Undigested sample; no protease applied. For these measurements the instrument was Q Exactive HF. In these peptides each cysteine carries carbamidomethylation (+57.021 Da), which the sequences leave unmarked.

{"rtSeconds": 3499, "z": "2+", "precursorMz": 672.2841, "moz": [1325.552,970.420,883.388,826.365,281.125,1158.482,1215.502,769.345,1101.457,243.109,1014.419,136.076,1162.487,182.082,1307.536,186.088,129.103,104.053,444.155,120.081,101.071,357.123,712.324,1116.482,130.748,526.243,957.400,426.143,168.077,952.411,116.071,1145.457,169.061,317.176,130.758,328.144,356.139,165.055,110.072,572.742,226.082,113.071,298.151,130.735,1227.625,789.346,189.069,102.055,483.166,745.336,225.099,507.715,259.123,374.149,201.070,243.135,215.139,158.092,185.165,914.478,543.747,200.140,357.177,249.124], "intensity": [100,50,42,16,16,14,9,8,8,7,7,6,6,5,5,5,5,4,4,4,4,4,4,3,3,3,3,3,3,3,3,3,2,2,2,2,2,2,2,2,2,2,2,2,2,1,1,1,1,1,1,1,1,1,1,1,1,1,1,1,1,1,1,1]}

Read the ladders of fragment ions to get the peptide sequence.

For the precursor at m/z 672.2841 in charge state 2+, the neutral mass is 1342.554 Da.

Stepping through the y ions from the C-terminus, beginning from water plus a proton (19.018):
y1 182.082: +163.064 = Y
y 526.243: +344.161 = an unassigned stretch
y 712.324: +186.081 = W
y 769.345: +57.021 = G
y 826.365: +57.020 = G
y 883.388: +57.023 = G
y 970.420: +87.032 = S
y 1101.457: +131.037 = M
y 1158.482: +57.025 = G
y 1215.502: +57.020 = G
MH+ exceeds the last y ion by 128.06, corresponding to Q

b ladder (N-terminus first), start = proton (1.007):
b2 186.088: +185.081 = possibly A + N, or G + Q (order not shown)
b3 243.109: +57.021 = G
b4 374.149: +131.040 = M
b 1162.487: +788.338 = an unassigned stretch
(MH+ - H2O) less the final b ion: 163.06 = Y

From these steps alone: QGGMSGGGW<344.161>Y.

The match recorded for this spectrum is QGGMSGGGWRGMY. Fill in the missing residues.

- RGM: calculated 344.163, observed 344.161
The peptide's calculated mass is 1342.555 Da.

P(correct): 99%
Ion assignments: [(101.071, "a1"), (104.053, "imm M"), (136.076, "imm Y"), (158.092, "a2"), (168.077, "b2-H2O"), (169.061, "b2-NH3"), (182.082, "y1"), (186.088, "b2"), (189.069, "int. GM"), (225.099, "b3-H2O"), (226.082, "b3-NH3"), (243.109, "b3"), (356.139, "b4-H2O"), (357.123, "b4-NH3"), (374.149, "b4"), (444.155, "b5-NH3"), (507.715, "b11-NH3++"), (526.243, "y4"), (572.742, "b12-H2O++"), (712.324, "y5"), (769.345, "y6"), (826.365, "y7"), (883.388, "y8"), (952.411, "y9-H2O"), (957.400, "b10-NH3"), (970.420, "y9"), (1014.419, "b11-NH3"), (1101.457, "y10"), (1145.457, "b12-NH3"), (1158.482, "y11"), (1162.487, "b12"), (1215.502, "y12")]